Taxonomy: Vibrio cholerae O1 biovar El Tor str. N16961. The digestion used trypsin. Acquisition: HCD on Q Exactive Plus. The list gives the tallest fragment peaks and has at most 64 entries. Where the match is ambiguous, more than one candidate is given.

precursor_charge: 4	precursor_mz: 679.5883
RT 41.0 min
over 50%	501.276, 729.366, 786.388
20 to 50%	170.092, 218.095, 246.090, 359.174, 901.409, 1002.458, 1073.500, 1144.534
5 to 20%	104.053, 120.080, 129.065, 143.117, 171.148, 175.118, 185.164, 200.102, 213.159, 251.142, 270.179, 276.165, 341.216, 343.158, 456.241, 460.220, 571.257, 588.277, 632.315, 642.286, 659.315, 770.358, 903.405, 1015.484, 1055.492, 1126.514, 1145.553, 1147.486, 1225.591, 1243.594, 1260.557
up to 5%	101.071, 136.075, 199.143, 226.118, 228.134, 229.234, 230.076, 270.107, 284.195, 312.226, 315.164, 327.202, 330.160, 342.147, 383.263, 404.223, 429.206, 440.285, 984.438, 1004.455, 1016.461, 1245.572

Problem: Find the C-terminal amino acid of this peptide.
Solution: Arginine [R].

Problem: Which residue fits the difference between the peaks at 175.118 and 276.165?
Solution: Gap: 101.047 | Match: threonine (T) | Residue mass: 101.048

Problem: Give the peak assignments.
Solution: Q immonium 101.071, M immonium 104.053, int GA 129.065, int VV-CO 171.148, y1 175.118, int LV-CO 185.164, int VV 199.143, int AQ 200.102, int LV 213.159, a2 218.095, int PQ 226.118, int GGI 228.134, int DGG 230.076, b2 246.090, y4++ 251.142, int DGP 270.107, int VVA 270.179, y2 276.165, int GIL 284.195, int LVV 312.226, int GGIL 341.216, b3-NH3 342.147, int DGGI 343.158, b3 359.174, int GILV 383.263, y3 404.223, b4 460.220, y4 501.276, b6-NH3 571.257, b6 588.277, y5 632.315, b7-NH3 642.286, b7 659.315, y6 729.366, y7 786.388, y8 901.409, y9 1002.458, y10-H2O 1055.492, y10 1073.500, y11-H2O 1126.514, y11 1144.534, b12 1147.486, y12-H2O 1225.591, y12 1243.594, b13 1260.557

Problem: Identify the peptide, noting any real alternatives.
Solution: NMITGAAQMDGGILVVAATDGPMPQTR, 0.99

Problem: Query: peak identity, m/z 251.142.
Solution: You are looking at y4++ at m/z 251.142, which corresponds to the last 4 residues (PQTR), charge 2+.

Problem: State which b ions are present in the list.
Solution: b2, b3, b4, b6, b7, b12 and b13.

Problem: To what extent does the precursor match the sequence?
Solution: We calculate m/z 679.5870, so the error is +1.9 ppm.

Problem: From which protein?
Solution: Elongation factor Tu-B (tufB, Q9KUZ6), residues 91 to 117.